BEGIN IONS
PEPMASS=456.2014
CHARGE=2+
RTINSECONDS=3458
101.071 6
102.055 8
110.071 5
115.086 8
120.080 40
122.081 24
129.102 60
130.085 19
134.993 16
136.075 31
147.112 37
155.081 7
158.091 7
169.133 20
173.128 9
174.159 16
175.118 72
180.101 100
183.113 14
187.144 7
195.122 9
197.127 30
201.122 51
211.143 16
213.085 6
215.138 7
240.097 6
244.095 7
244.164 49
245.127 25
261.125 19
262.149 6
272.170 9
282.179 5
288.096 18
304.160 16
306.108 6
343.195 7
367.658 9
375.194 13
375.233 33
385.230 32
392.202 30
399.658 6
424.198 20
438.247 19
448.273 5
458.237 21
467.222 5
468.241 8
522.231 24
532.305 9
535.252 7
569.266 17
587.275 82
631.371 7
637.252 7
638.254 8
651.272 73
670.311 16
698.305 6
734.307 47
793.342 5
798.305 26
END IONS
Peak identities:
m/z 175.118: y1 +R
m/z 304.160: y2 +E
m/z 375.194: y3 +A
m/z 522.231: y4 +M(ox)
m/z 651.272: y5 +E
m/z 798.305: y6 +M(ox)
m/z 399.658: y6++
m/z 261.125: b2 +LM(ox)
m/z 158.091: y1-NH3
m/z 587.275: y5-CH4SO
m/z 734.307: y6-CH4SO
m/z 367.658: y6-CH4SO++
m/z 197.127: b2-CH4SO
m/z 424.198: parent-CH4SO++
m/z 102.055: immonium E
Top candidate: LM(ox)EM(ox)AER
Confidence: 99%
Modified residues: oxidation on M2 and oxidation on M4
Cleavages seen: 6 of 6
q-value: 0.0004
Taxon: Vibrio cholerae
Observed mass: 910.388 Da
Stretches of unproven order: none

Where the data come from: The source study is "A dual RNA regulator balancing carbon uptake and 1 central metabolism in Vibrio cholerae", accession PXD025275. The sample was obtained from Vibrio cholerae O1 biovar El Tor str. N16961. The peptides come from proteins digested with trypsin. Instrument: Q Exactive Plus; fragmentation: HCD.